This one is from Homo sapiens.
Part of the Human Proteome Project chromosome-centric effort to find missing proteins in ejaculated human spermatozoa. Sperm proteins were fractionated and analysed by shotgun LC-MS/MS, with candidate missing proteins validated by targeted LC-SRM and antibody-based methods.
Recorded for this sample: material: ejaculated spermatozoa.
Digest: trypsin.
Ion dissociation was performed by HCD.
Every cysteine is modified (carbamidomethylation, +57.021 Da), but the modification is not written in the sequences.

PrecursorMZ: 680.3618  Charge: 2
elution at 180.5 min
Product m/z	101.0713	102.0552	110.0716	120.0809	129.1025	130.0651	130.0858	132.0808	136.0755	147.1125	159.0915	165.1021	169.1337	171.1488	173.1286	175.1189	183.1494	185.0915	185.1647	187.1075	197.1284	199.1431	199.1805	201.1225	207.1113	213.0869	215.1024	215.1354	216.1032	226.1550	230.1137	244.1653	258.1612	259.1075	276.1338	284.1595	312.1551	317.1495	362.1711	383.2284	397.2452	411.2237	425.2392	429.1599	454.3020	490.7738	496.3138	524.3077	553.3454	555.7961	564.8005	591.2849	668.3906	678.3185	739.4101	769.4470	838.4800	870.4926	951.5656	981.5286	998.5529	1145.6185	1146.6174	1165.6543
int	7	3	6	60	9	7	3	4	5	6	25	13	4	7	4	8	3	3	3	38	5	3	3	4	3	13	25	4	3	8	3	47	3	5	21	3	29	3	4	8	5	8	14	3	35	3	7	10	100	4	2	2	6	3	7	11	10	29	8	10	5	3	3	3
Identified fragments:
ion	m/z
y1	147.1125
y2	244.1653
y4	454.3020
y6	668.3906
y7	769.4470
y8	870.4926
y9	998.5529
y10	1145.6185
b2	215.1024
b3	362.1711
y1-H2O	129.1025
y1-NH3	130.0858
y2-H2O	226.1550
y9-NH3	981.5286
y9-H2O^2	490.7738
y10-NH3^2	564.8005
a2	187.1075
internal VP-CO	169.1337
internal VP	197.1284
internal QT	230.1137
internal FQ	276.1338
internal DVP	312.1551
internal DVPL	425.2392
Q immonium	101.0713
F immonium	120.0809
b2 13C	216.1032
y10 13C	1146.6174
Potential peptides:
1. DVFQTTDVPLPK (confidence 0.99)
Mods: none; Chemical formula: C62H98N14O20; Precursor mass error: +0.6 ppm; From protein: Fibrous sheath-interacting protein 2 (FSIP2, Q5CZC0); Order not shown by the fragments: D1-V2, D7-V8, P9-L10